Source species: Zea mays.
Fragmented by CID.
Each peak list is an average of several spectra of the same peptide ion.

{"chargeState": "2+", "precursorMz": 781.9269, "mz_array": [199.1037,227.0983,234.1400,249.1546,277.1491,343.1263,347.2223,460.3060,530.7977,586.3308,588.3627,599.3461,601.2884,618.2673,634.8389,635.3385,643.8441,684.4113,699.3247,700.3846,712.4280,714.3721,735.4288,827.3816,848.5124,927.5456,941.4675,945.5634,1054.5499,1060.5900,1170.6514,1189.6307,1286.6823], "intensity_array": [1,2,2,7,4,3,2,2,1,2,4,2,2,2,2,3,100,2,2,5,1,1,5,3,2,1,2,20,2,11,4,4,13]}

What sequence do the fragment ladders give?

From precursor m/z 781.9269 and charge 2+, the neutral mass comes to 1561.839 Da.

y series, read from the C-terminus, beginning at water plus a proton (19.018):
y2 234.1400: +215.1222 = a gap, perhaps K + S
y3 347.2223: +113.0823 = L/I
y4 460.3060: +113.0837 = L/I
y5 588.3627: +128.0567 = Q
y6 735.4288: +147.0661 = F
y7 848.5124: +113.0836 = L/I
y8 945.5634: +97.0510 = P
y9 1060.5900: +115.0266 = D
y10 1189.6307: +129.0407 = E
y11 1286.6823: +97.0516 = P
Delta (MH+ - last y): 276.16 = a gap, perhaps L/I + Y

b series from the N-terminal end, starting value H+ (1.007):
b2 277.1491: +276.1418 = a gap, perhaps L/I + Y
b(n) 618.2673: +341.1182 = a gap, not read here

So far the sequence reads <276.1418>PEDPLFQLL<215.1222>, with masses in place of the unread parts. Leu and Ile weigh the same, so both are written L.

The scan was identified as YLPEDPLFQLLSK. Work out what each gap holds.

276.1418 Da is YL, whose residues add up to 276.147.
215.1222 Da is SK, whose residues add up to 215.127.
Its calculated mass is 1561.839 Da, and the precursor gives 1561.839.

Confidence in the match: 0.99
Matched peaks: y11²⁺ (643.8441), y8 (945.5634), y11 (1286.6823), y9 (1060.5900), a2 (249.1546), y6 (735.4288), y12²⁺ (700.3846), y10 (1189.6307), y5 (588.3627), b2 (277.1491), y11-H2O²⁺ 13C (635.3385), y11-H2O²⁺ (634.8389), int(PEDPLF) (699.3247), y4 (460.3060), int(PE) (227.0983), y7 (848.5124), y3 (347.2223), y2 (234.1400), b5 (618.2673), int(PLFQL) (599.3461), int(PLFQLL) (712.4280), y9²⁺ (530.7977), y8-H2O (927.5456), int(PE-CO) (199.1037)